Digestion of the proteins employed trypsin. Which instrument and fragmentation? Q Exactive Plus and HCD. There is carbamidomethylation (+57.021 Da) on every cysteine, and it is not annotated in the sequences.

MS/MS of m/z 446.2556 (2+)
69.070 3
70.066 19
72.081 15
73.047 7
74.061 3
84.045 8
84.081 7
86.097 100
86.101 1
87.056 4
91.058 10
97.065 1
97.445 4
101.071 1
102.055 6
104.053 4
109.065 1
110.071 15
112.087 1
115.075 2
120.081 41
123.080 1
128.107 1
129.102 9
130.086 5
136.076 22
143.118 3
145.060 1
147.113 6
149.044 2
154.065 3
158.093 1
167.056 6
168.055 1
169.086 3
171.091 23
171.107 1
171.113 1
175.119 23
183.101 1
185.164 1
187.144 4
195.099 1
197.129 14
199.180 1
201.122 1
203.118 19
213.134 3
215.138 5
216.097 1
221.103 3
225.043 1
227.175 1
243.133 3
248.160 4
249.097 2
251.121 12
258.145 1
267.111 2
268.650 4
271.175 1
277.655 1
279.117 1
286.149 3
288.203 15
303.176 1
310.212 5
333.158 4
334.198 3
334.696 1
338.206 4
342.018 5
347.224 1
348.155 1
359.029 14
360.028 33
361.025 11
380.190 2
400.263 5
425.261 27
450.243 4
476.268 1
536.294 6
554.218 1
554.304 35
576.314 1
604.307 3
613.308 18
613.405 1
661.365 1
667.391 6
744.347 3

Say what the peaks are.
175.119 = y1 +R; 288.203 = y2 +L; 425.261 = y3 +H; 554.304 = y4 +E; 277.655 = y4^2; 667.391 = y5 +I; 334.198 = y5^2; 338.206 = b3 +[-17.0265]-QLI; 604.307 = b5 +EH; 158.093 = y1-NH3; 271.175 = y2-NH3; 536.294 = y4-H2O; 268.650 = y4-H2O^2; 84.045 = a1; 197.129 = a2; 310.212 = a3; 576.314 = a5; 199.180 = internal LI-CO; 215.138 = internal IE-CO; 227.175 = internal LI; 243.133 = internal IE; 249.097 = internal EH-H2O; 267.111 = internal EH; 380.190 = internal IEH; 86.097 = imm. L/I; 101.071 = imm. Q; 102.055 = imm. E; 110.071 = imm. H; 112.087 = imm. R-NH3

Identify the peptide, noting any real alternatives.
[-17.0265]-QLIEHLR
Estimated confidence: 0.99
Competing matches: -

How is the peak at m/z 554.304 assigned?
Ion: y4. m/z: 554.304. Corresponds to the last 4 residues (EHLR), charge 1+.